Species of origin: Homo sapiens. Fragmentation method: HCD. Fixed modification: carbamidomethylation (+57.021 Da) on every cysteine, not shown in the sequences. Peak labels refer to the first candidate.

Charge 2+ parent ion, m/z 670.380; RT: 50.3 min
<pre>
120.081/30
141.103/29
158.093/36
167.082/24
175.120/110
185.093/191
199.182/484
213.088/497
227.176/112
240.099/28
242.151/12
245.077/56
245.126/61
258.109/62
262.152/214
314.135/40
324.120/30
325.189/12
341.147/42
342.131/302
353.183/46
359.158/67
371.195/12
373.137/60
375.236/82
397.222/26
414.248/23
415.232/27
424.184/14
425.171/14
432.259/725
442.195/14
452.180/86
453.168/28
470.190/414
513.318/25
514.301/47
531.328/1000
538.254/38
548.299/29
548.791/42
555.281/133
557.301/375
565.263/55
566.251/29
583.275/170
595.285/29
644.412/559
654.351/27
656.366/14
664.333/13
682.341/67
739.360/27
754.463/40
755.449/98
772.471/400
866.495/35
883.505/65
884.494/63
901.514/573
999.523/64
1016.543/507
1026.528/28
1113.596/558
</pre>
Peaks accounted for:
175.120: y1+
262.152: y2+
375.236: y3+
432.259: y4+
531.328: y5+
644.412: y6+
772.471: y7+
901.514: y8+
1016.543: y9+
1113.596: y10+
557.301: y10++
227.176: b2+
158.093: y1-NH3+
245.126: y2-NH3+
414.248: y4-H2O+
415.232: y4-NH3+
513.318: y5-H2O+
514.301: y5-NH3+
754.463: y7-H2O+
755.449: y7-NH3+
883.505: y8-H2O+
884.494: y8-NH3+
999.523: y9-NH3+
548.299: y10-H2O++
548.791: y10-NH3++
199.182: a2+
185.093: internal PD-CO
213.088: internal PD
240.099: internal EQ-H2O
242.151: internal QI
245.077: internal DE
258.109: internal EQ
324.120: internal PDE-H2O
342.131: internal PDE
353.183: internal EQI-H2O
371.195: internal EQI
373.137: internal DEQ
470.190: internal PDEQ
583.275: internal PDEQI
682.341: internal PDEQIV
Suggested sequence: LLPDEQIVGISR
Chance of being right: 90%
PTMs: none
Molecular formula: C59H102N16O19
Calculated mass: 1338.7507 Da
Cleavages seen: 10 of 11
Protein's organism: Homo sapiens
Precursor neutral mass: 1338.745 Da